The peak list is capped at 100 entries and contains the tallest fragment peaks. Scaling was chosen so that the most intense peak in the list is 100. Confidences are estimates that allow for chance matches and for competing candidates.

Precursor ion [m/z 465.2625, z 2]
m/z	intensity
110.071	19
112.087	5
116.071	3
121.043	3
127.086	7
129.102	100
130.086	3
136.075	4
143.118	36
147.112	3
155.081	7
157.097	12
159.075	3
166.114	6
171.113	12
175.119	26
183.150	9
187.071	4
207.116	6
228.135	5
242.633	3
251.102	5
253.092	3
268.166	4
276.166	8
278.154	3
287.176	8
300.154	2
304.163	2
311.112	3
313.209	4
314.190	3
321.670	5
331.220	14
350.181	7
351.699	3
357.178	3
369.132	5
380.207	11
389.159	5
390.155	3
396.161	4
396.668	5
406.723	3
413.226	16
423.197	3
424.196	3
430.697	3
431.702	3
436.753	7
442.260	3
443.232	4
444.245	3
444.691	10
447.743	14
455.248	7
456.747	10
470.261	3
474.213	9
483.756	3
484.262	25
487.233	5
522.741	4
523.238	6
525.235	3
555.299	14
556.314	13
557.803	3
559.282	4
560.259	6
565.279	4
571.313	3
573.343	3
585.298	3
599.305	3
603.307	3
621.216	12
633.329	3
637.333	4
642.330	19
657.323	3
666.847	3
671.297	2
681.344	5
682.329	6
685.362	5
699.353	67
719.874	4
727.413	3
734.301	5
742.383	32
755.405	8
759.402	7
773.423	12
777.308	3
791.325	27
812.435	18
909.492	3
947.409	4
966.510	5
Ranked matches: {"GLGELERR": 0.99}
Modifications: none | Source protein: DUF1015 domain-containing protein (Amuc_0704, B2UQ06) | Location: 359-366 | Organism: Akkermansia muciniphila
Peaks accounted for:
* 112.087 = imm. R-NH3
* 143.118 = a2
* 171.113 = b2
* 175.119 = y1
* 228.135 = b3
* 287.176 = y4²⁺
* 300.154 = int. LGE
* 313.209 = y2-H2O
* 314.190 = y2-NH3
* 331.220 = y2
* 351.699 = y5²⁺
* 357.178 = b4
* 380.207 = y6²⁺
* 436.753 = y7²⁺
* 443.232 = y3-NH3
* 456.747 = precursor-NH3²⁺
* 470.261 = b5
* 556.314 = y4-NH3
* 571.313 = a6
* 573.343 = y4
* 599.305 = b6
* 685.362 = y5-NH3
* 727.413 = a7
* 742.383 = y6-NH3
* 755.405 = b7
* 759.402 = y6
Probably mixed in: GVCQHHDLGPLGSAAHTR [z=4] - b2 157.097, y2 276.166, y3 413.226, y4 484.262, y5 555.299, y6 642.330, y7 699.353, b7 777.308, y8 812.435, y9 909.492, b9 947.409, y10 966.510

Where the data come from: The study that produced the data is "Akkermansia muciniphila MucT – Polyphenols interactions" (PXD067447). Taxonomy: Akkermansia muciniphila ATCC BAA-835. Recorded for this sample: strain: MucT (ATCC BAA-835); material: cells; medium: basal medium; treatment: vehicle control; time: 21 h. Protease: trypsin. Tandem mass spectra were obtained on Orbitrap Exploris 480 by means of HCD fragmentation.